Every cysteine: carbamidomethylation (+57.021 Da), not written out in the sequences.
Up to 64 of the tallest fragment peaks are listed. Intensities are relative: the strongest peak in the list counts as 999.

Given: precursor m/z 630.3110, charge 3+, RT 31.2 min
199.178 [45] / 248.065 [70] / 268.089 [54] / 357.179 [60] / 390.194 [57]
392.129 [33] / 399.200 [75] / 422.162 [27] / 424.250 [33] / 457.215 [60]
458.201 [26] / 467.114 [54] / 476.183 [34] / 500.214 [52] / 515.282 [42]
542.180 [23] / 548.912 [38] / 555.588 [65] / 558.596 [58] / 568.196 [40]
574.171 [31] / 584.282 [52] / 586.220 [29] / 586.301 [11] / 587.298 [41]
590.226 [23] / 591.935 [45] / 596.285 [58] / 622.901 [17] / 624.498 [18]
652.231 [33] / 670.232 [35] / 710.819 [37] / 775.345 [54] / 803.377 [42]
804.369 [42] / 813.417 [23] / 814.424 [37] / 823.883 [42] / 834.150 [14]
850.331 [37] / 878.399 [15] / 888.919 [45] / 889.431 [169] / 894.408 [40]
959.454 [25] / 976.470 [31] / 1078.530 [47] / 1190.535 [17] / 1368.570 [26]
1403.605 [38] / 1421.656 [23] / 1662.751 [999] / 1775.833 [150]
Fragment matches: 199.18 (a2), 357.18 (int NIE), 586.30 (y5), 710.82 (y12^2), 803.38 (y14^2), 813.42 (y7), 959.45 (y8-17), 976.47 (y8), 1190.54 (b11), 1403.61 (y12-17), 1662.75 (y15), 1775.83 (y16)
Candidate peptides:
1. LIGGQNNDTYNIEN(-nh3)GRK	0.55
2. LIGGQNNDTYN(-nh3)IENGRK	0.10
3. anything else	0.35

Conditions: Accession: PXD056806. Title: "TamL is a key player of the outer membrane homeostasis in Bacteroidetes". Taxonomy: Flavobacterium johnsoniae. The sample: medium: CYE medium. Digestion was done with trypsin. These spectra were measured on timsTOF Pro.